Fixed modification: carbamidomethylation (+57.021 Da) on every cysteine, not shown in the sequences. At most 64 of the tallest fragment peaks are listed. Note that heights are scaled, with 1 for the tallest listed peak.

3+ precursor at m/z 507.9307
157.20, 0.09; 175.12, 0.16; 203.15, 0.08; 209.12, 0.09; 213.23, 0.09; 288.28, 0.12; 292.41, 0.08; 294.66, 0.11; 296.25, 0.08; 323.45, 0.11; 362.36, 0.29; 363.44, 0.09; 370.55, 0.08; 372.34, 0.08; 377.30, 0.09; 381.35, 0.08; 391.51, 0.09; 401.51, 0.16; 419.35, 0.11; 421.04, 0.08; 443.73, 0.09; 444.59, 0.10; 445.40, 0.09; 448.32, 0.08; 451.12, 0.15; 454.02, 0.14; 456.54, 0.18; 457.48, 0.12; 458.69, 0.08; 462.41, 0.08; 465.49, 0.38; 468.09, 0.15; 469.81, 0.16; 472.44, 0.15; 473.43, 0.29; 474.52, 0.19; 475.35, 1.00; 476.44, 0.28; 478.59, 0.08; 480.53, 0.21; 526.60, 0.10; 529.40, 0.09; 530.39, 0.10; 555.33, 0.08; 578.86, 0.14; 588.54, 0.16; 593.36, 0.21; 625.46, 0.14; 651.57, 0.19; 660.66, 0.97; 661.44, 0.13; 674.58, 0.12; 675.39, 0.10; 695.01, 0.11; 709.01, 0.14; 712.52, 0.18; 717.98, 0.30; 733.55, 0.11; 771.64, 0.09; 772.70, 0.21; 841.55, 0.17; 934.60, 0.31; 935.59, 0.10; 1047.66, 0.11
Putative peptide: SS(fo)YKVPDEILSQK
Match confidence: 0.65
Competing matches: S(fo)SYKVPDEILSQK 0.15; (fo)-SSYKVPDEILSQK 0.10
Positional isomers that this scan does not fully resolve.
Species: Drosophila melanogaster
Explained peaks (top candidate):
  175.12 a2
  203.15 b2
  362.36 y3
  363.44 y3 isotope
  465.49 y8(2+)
  468.09 b8(2+)
  475.35 y4
  476.44 y4 isotope
  578.86 y10(2+)
  588.54 y5
  593.36 b5
  660.66 y11(2+)
  717.98 y12(2+)
  934.60 b8
  935.59 b8 isotope
  1047.66 b9

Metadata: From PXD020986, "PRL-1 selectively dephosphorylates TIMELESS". Sample source (organism): Drosophila melanogaster. The sample: strain: S2; material: cells, immunoprecipitated gel band. Proteolytic enzyme: trypsin. Run on LTQ Orbitrap Elite, fragmented with CID. Low-resolution MS/MS; allow 0.5 m/z on fragment masses.